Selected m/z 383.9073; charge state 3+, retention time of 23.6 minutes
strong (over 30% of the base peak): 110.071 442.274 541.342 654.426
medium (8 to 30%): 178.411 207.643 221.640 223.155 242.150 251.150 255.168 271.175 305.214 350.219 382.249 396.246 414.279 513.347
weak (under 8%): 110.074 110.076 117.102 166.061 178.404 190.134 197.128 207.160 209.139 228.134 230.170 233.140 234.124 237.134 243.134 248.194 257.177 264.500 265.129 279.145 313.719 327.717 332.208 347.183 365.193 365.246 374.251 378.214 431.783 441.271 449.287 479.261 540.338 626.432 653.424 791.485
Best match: (tmtpro)-HVLHVQL
Assignment confidence: very low
Ion assignments:
110.07  immonium H
209.14  HV-CO internal
221.64  b1++
223.16  LH-CO internal
228.13  VQ internal
237.13  HV internal
242.15  y2-H2O
243.13  y2-NH3
251.15  LH internal
271.18  b2++
305.21  tag ion
327.72  b3++
350.22  VLH internal
365.19  HVQ internal
396.25  b4++
414.28  a1
442.27  b1
449.29  VLHV internal
479.26  y4-NH3
513.35  a2
541.34  b2
626.43  a3
654.43  b3
791.49  b4

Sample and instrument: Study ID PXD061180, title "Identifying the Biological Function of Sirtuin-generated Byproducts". The biological material was derived from Homo sapiens. Recorded for this sample: strain: HCT116; material: cell lysate; extract: soluble fraction after 48-58 °C heat gradient; multiplexed treatments: water control, O-acetyl-ADP-ribose, ADP-ribose, nicotinamide, NAD, AMP (1 mM each). The digesting enzyme was trypsin. Recorded with HCD fragmentation (instrument: Orbitrap Fusion Lumos).